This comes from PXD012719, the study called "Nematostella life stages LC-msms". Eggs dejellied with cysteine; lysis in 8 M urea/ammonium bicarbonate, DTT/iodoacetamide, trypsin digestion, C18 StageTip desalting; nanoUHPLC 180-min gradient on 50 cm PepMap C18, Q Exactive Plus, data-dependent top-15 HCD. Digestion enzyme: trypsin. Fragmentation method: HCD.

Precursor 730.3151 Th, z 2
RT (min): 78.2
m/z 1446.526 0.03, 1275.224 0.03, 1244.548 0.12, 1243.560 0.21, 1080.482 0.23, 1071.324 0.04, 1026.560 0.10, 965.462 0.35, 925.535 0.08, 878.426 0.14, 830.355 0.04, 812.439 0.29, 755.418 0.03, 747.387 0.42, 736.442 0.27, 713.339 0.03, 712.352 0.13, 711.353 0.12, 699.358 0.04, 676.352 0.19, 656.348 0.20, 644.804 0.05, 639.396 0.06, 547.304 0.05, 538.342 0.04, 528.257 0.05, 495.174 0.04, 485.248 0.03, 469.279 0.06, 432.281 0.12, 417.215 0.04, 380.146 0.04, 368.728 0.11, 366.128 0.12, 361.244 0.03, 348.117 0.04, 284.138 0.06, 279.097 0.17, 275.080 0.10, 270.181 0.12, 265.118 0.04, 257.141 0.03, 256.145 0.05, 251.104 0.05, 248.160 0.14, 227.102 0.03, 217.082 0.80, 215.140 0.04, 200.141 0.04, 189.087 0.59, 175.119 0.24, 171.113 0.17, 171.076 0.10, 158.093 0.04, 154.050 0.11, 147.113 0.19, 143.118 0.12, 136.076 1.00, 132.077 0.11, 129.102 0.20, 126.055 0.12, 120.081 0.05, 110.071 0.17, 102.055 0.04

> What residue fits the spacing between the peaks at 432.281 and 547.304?
The two peaks differ by 115.023; this matches aspartate (D), residue mass 115.027.

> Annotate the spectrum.
147.113 (y1 +K), 248.160 (y2 +T), 361.244 (y3 +L), 432.281 (y4 +A), 547.304 (y5 +D), 676.352 (y6 +E), 747.387 (y7 +A), 878.426 (y8 +M), 965.462 (y9 +S), 1080.482 (y10 +D), 1243.560 (y11 +Y), 217.082 (b2 +SE), 380.146 (b3 +Y), 495.174 (b4 +D), 129.102 (y1-H2O), 189.087 (a2), 215.140 (int. LT), 251.104 (int. YD-CO), 279.097 (int. YD), 348.117 (int. YDS-H2O), 366.128 (int. YDS), 102.055 (immonium E), 136.076 (immonium Y)

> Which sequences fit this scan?
SEYDSMAEDALTK, probability 99%

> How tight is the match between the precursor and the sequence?
By calculation the m/z is 730.3165, which means an error of -1.9 ppm.

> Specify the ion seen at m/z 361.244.
Ion y3 is the peak at m/z 361.244: the last 3 residues (LTK), charge 1+.

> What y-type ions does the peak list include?
y1, y2, y3, y4, y5, y6, y7, y8, y9, y10 and y11.

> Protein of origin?
Tetratricopeptide repeat protein 5 OB fold domain-containing protein (NEMVEDRAFT_v1g240124, A7RRB4), residues 83 to 95.